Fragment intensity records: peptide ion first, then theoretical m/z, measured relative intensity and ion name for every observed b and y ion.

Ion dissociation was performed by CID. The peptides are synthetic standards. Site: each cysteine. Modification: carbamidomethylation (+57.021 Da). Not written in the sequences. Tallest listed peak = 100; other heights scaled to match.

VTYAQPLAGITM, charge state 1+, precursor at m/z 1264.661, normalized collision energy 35
421.212 : 6 "y4"; 435.224 : 2 "b4"; 492.249 : 1 "y5"; 563.282 : 11 "b5"; 605.333 : 10 "y6";
660.335 : 1 "b6"; 702.385 : 55 "y7"; 773.419 : 11 "b7"; 830.444 : 5 "y8"; 844.456 : 29 "b8";
901.478 : 14 "b9"; 901.481 : 14 "y9"; 1014.562 : 100 "b10"; 1064.544 : 5 "y10"; 1115.609 : 17 "b11"

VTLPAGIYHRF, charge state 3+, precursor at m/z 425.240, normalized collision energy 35
161.597 : 1 "y2++"; 166.086 : 11 "y1"; 201.123 : 17 "b2"; 230.127 : 1 "y3++"; 311.658 : 4 "y4++";
314.207 : 3 "b3"; 322.187 : 4 "y2"; 396.711 : 2 "y6++"; 411.260 : 3 "b4"; 432.230 : 1 "y7++";
459.246 : 1 "y3"; 480.756 : 63 "y8++"; 482.297 : 1 "b5"; 537.298 : 100 "y9++"; 539.319 : 1 "b6";
554.817 : 5 "b10++"; 587.822 : 50 "y10++"; 622.310 : 2 "y4"; 652.403 : 1 "b7"; 735.394 : 1 "y5";
792.415 : 1 "y6"; 863.452 : 1 "y7"; 960.505 : 1 "y8"

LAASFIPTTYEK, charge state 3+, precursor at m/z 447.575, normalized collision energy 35
147.113 : 3 "y1"; 185.128 : 59 "b2"; 220.113 : 1 "y3++"; 256.166 : 10 "b3"; 270.637 : 1 "y4++";
276.155 : 1 "y2"; 343.198 : 3 "b4"; 369.687 : 14 "y6++"; 439.219 : 33 "y3"; 490.266 : 100 "b5";
540.266 : 1 "y4"; 578.798 : 5 "y10++"; 603.350 : 37 "b6"; 614.316 : 88 "y11++"; 641.314 : 1 "y5";
700.403 : 1 "b7"; 738.367 : 8 "y6"

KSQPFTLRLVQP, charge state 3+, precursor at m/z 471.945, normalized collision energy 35
216.134 : 1 "b2"; 221.126 : 1 "b4++"; 244.129 : 2 "y2"; 294.661 : 1 "b5++"; 343.198 : 1 "y3";
344.193 : 1 "b3"; 345.184 : 1 "b6++"; 363.237 : 1 "y6++"; 401.727 : 1 "b7++"; 413.761 : 1 "y7++";
441.246 : 1 "b4"; 456.282 : 1 "y4"; 479.777 : 1 "b8++"; 487.295 : 1 "y8++"; 536.319 : 1 "b9++";
585.853 : 12 "b10++"; 588.314 : 1 "b5"; 599.851 : 1 "y10++"; 612.383 : 1 "y5"; 643.367 : 1 "y11++";
649.883 : 100 "b11++"; 689.362 : 1 "b6"; 725.467 : 1 "y6"; 802.446 : 1 "b7"; 826.515 : 1 "y7";
1070.636 : 1 "y9"; 1170.699 : 1 "b10"

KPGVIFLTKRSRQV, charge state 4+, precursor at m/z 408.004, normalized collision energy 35
118.086 : 1 "y1"; 142.092 : 1 "b3++"; 215.798 : 1 "y5+++"; 226.155 : 2 "b2"; 245.143 : 1 "y4++";
246.145 : 1 "y2"; 248.168 : 1 "b5++"; 258.496 : 1 "y6+++"; 283.176 : 1 "b3"; 292.179 : 1 "y7+++";
321.702 : 1 "b6++"; 323.193 : 1 "y5++"; 328.880 : 1 "b9+++"; 329.873 : 4 "y8+++"; 378.244 : 1 "b7++";
378.896 : 23 "y9+++"; 382.245 : 6 "b4"; 387.241 : 3 "y6++"; 402.246 : 1 "y3"; 409.924 : 1 "b11+++";
416.591 : 2 "y10+++"; 437.764 : 19 "y7++"; 461.958 : 1 "b12+++"; 468.621 : 4 "y12+++"; 489.278 : 7 "y4";
492.816 : 1 "b9++"; 494.307 : 29 "y8++"; 495.329 : 13 "b5"; 500.972 : 100 "y13+++"; 504.644 : 1 "b13+++";
567.841 : 21 "y9++"; 614.382 : 1 "b11++"; 624.383 : 4 "y10++"; 642.397 : 2 "b6"; 645.379 : 1 "y5";
673.917 : 2 "y11++"; 692.433 : 1 "b12++"; 702.428 : 4 "y12++"; 755.481 : 1 "b7"; 756.462 : 1 "b13++"

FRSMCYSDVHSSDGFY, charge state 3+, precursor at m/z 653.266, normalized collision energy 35
182.081 : 1 "y1"; 196.108 : 1 "b3++"; 304.177 : 1 "b2"; 329.150 : 8 "y2"; 341.644 : 2 "b5++";
386.171 : 3 "y3"; 391.209 : 1 "b3"; 406.664 : 1 "y7++"; 423.175 : 4 "b6++"; 456.198 : 1 "y8++";
466.691 : 7 "b7++"; 501.198 : 3 "y4"; 513.712 : 1 "y9++"; 522.249 : 4 "b4"; 524.205 : 12 "b8++";
557.228 : 3 "y10++"; 573.739 : 9 "b9++"; 588.230 : 5 "y5"; 638.759 : 11 "y11++"; 642.268 : 6 "b10++";
675.262 : 1 "y6"; 682.280 : 1 "b5"; 685.784 : 1 "b11++"; 718.775 : 1 "y12++"; 729.300 : 11 "b12++";
786.814 : 31 "b13++"; 812.321 : 5 "y7"; 815.325 : 100 "b14++"; 827.811 : 2 "y14++"; 845.343 : 3 "b6";
911.389 : 4 "y8"; 932.375 : 1 "b7"; 1026.416 : 4 "y9"; 1047.402 : 6 "b8"; 1113.448 : 2 "y10";
1146.471 : 1 "b9"; 1276.512 : 1 "y11"; 1283.530 : 1 "b10"

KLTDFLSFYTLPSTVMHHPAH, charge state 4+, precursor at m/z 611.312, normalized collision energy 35
200.100 : 1 "y5+++"; 227.114 : 3 "y2"; 231.116 : 1 "y4++"; 242.186 : 1 "b2"; 276.803 : 1 "y7+++";
303.168 : 2 "b5++"; 310.485 : 1 "y8+++"; 324.167 : 1 "y3"; 339.496 : 1 "y9+++"; 343.234 : 2 "b3";
365.166 : 1 "y6++"; 371.847 : 7 "y10+++"; 403.226 : 5 "b7++"; 409.541 : 4 "y11+++"; 443.224 : 4 "y12+++";
458.261 : 4 "b4"; 465.224 : 4 "y8++"; 497.578 : 15 "y13+++"; 546.601 : 8 "y14+++"; 557.267 : 100 "y10++";
558.292 : 23 "b9++"; 575.612 : 14 "y15+++"; 598.284 : 13 "y5"; 605.329 : 1 "b5"; 613.809 : 1 "y11++";
661.341 : 3 "b17+++"; 662.329 : 3 "y17+++"; 664.332 : 49 "y12++"; 665.358 : 24 "b11++"; 700.672 : 3 "y18+++";
707.028 : 4 "b18+++"; 713.884 : 3 "b12++"; 718.413 : 11 "b6"; 729.325 : 4 "y6"; 734.354 : 4 "y19+++";
739.378 : 5 "b19+++"; 745.864 : 36 "y13++"; 757.401 : 11 "b13++"; 772.049 : 10 "y20+++"; 805.445 : 9 "b7";
819.398 : 12 "y14++"; 857.459 : 1 "b15++"; 862.914 : 7 "y15++"; 919.456 : 1 "y16++"; 922.979 : 5 "b16++";
929.441 : 2 "y8"; 952.514 : 7 "b8"; 991.508 : 1 "b17++"; 1016.473 : 1 "y9"; 1050.504 : 1 "y18++";
1108.564 : 1 "b19++"; 1113.526 : 1 "y10"; 1115.577 : 1 "b9"; 1157.570 : 1 "y20++"; 1216.625 : 1 "b10";
1329.709 : 1 "b11"

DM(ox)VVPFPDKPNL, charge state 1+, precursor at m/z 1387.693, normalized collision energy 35
461.206 : 1 "b4"; 471.293 : 10 "y4"; 558.259 : 1 "b5"; 586.320 : 2 "y5"; 683.372 : 42 "y6";
705.328 : 4 "b6"; 802.380 : 1 "b7"; 830.441 : 3 "y7"; 917.407 : 3 "b8"; 927.493 : 100 "y8";
1026.562 : 12 "y9"; 1045.502 : 3 "b9"; 1125.630 : 6 "y10"; 1142.555 : 1 "b10"; 1256.598 : 13 "b11";
1272.666 : 36 "y11"

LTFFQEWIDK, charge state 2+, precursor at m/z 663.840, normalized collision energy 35
215.139 : 9 "b2"; 262.140 : 14 "y2"; 362.207 : 3 "b3"; 375.224 : 14 "y3"; 409.706 : 1 "y6++";
483.240 : 2 "y7++"; 509.276 : 6 "b4"; 556.774 : 75 "y8++"; 561.303 : 28 "y4"; 607.298 : 9 "y9++";
637.334 : 10 "b5"; 690.346 : 32 "y5"; 766.377 : 9 "b6"; 818.404 : 53 "y6"; 952.456 : 10 "b7";
965.473 : 64 "y7"; 1065.540 : 13 "b8"; 1112.541 : 100 "y8"; 1180.567 : 9 "b9"; 1213.589 : 9 "y9"

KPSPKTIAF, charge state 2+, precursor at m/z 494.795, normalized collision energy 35
166.086 : 41 "y1"; 226.155 : 60 "b2"; 237.123 : 33 "y2"; 290.179 : 2 "y5++"; 313.187 : 15 "b3";
320.195 : 3 "b6++"; 338.705 : 8 "y6++"; 350.207 : 8 "y3"; 376.737 : 12 "b7++"; 382.221 : 10 "y7++";
410.240 : 5 "b4"; 412.255 : 84 "b8++"; 430.747 : 72 "y8++"; 451.255 : 19 "y4"; 538.335 : 16 "b5";
579.350 : 11 "y5"; 639.382 : 5 "b6"; 676.403 : 38 "y6"; 752.466 : 44 "b7"; 763.435 : 37 "y7";
823.504 : 31 "b8"; 860.488 : 100 "y8"

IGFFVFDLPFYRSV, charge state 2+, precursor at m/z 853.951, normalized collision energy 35
318.181 : 3 "b3"; 361.219 : 8 "y3"; 441.248 : 15 "y7++"; 465.250 : 8 "b4"; 524.283 : 84 "y4";
564.318 : 12 "b5"; 572.295 : 3 "y9++"; 671.351 : 7 "y5"; 695.364 : 17 "y11++"; 711.386 : 8 "b6";
751.895 : 12 "b12++"; 768.404 : 94 "y6"; 795.411 : 23 "b13++"; 797.409 : 100 "y13++"; 826.413 : 35 "b7";
881.488 : 21 "y7"; 939.497 : 18 "b8"; 996.515 : 24 "y8"; 1036.550 : 3 "b9"; 1143.583 : 46 "y9";
1183.619 : 2 "b10"; 1242.652 : 10 "y10"; 1346.682 : 5 "b11"; 1389.720 : 4 "y11"; 1502.783 : 1 "b12";
1536.789 : 1 "y12"; 1593.810 : 1 "y13"

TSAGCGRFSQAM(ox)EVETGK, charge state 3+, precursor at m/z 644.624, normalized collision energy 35
189.087 : 2 "b2"; 204.134 : 1 "y2"; 260.124 : 1 "b3"; 267.150 : 1 "y5++"; 305.182 : 3 "y3";
317.146 : 1 "b4"; 345.653 : 1 "b7++"; 405.189 : 2 "y7++"; 419.187 : 1 "b8++"; 434.225 : 4 "y4";
440.708 : 4 "y8++"; 462.703 : 1 "b9++"; 477.176 : 1 "b5"; 504.737 : 2 "y9++"; 526.733 : 3 "b10++";
533.293 : 5 "y5"; 534.198 : 2 "b6"; 548.253 : 2 "y10++"; 562.251 : 3 "b11++"; 621.787 : 1 "y11++";
635.769 : 6 "b12++"; 662.336 : 6 "y6"; 690.299 : 1 "b7"; 699.838 : 4 "y12++"; 700.290 : 4 "b13++";
728.348 : 23 "y13++"; 749.824 : 3 "b14++"; 808.364 : 19 "y14++"; 809.371 : 12 "y7"; 814.346 : 4 "b15++";
836.875 : 58 "y15++"; 837.367 : 58 "b8"; 864.869 : 4 "b16++"; 872.393 : 100 "y16++"; 880.408 : 8 "y8";
893.380 : 1 "b17++"; 915.909 : 8 "y17++"; 924.399 : 2 "b9"; 1008.467 : 2 "y9"; 1052.458 : 2 "b10";
1095.499 : 1 "y10"; 1123.495 : 1 "b11"; 1242.567 : 1 "y11"; 1270.530 : 1 "b12"; 1498.641 : 1 "b14"

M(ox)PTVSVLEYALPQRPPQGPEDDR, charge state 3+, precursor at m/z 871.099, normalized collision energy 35
290.146 : 5 "y2"; 346.143 : 2 "b3"; 405.173 : 1 "y3"; 445.212 : 4 "b4"; 457.204 : 2 "y8++";
505.731 : 3 "y9++"; 532.244 : 4 "b5"; 534.215 : 2 "y4"; 583.781 : 6 "y10++"; 631.268 : 6 "y5";
631.312 : 6 "b6"; 688.290 : 6 "y6"; 696.337 : 100 "y12++"; 744.396 : 8 "b7"; 752.879 : 49 "y13++";
788.397 : 13 "y14++"; 849.948 : 31 "b15++"; 898.474 : 2 "b16++"; 913.401 : 2 "y8"; 934.450 : 19 "y16++";
962.503 : 3 "b17++"; 990.992 : 58 "y17++"; 991.014 : 58 "b18++"; 1010.454 : 9 "y9"; 1036.502 : 5 "b9";
1039.541 : 4 "b19++"; 1040.526 : 26 "y18++"; 1107.539 : 6 "b10"; 1161.575 : 2 "b21++"; 1184.101 : 34 "y21++";
1219.089 : 3 "b22++"; 1220.623 : 15 "b11"; 1294.613 : 1 "y11"; 1317.676 : 1 "b12"; 1601.836 : 1 "b14"

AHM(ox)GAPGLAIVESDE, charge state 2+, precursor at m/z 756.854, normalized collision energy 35
263.087 : 7 "y2"; 350.119 : 17 "y3"; 356.139 : 3 "b3"; 413.160 : 5 "b4"; 468.242 : 9 "b10++";
479.162 : 24 "y4"; 484.197 : 56 "b5"; 517.776 : 12 "b11++"; 578.230 : 56 "y5"; 581.250 : 2 "b6";
582.298 : 17 "b12++"; 625.814 : 24 "b13++"; 638.271 : 4 "b7"; 683.327 : 64 "b14++"; 691.314 : 27 "y6";
721.335 : 1 "y14++"; 751.356 : 3 "b8"; 762.352 : 1 "y7"; 822.393 : 33 "b9"; 875.436 : 2 "y8";
932.457 : 3 "y9"; 935.477 : 100 "b10"; 1029.510 : 86 "y10"; 1034.545 : 88 "b11"; 1100.547 : 1 "y11";
1157.568 : 2 "y12"; 1163.588 : 44 "b12"; 1250.620 : 5 "b13"; 1304.604 : 2 "y13"; 1365.647 : 1 "b14"